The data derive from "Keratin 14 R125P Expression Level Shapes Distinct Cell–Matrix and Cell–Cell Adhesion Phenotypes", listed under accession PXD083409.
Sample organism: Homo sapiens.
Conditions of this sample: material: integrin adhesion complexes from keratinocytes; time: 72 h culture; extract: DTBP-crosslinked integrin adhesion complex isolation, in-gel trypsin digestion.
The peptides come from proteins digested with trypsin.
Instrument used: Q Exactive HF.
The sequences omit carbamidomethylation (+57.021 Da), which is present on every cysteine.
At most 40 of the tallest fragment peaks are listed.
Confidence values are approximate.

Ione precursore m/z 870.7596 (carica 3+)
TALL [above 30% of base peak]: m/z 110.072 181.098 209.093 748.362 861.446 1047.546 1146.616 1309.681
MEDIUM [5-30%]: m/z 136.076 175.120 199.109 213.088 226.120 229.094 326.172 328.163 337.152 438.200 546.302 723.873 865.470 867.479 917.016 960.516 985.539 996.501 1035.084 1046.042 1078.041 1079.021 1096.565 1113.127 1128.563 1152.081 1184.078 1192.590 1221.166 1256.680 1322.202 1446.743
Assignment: [+42.0106]-SPQTYM[+15.9949]DGLLHYVSVISDNSGLR
Conf.: 0.80
Observed mass: 2609.257 Da
Peak labels: 110.072 immonium H, 136.076 immonium Y, 175.120 y1, 199.109 a2, 209.093 b2-H2O, 226.120 internal PQ, 337.152 b3-H2O, 438.200 b4-H2O, 546.302 y5, 723.873 y13²⁺, 748.362 y7, 861.446 y8, 865.470 y16²⁺, 960.516 y9, 996.501 y18²⁺, 1047.546 y10, 1078.041 y19²⁺, 1096.565 y20-CH4SO²⁺, 1128.563 y20²⁺, 1146.616 y11, 1184.078 y21-NH3²⁺, 1192.590 y21²⁺, 1309.681 y12, 1446.743 y13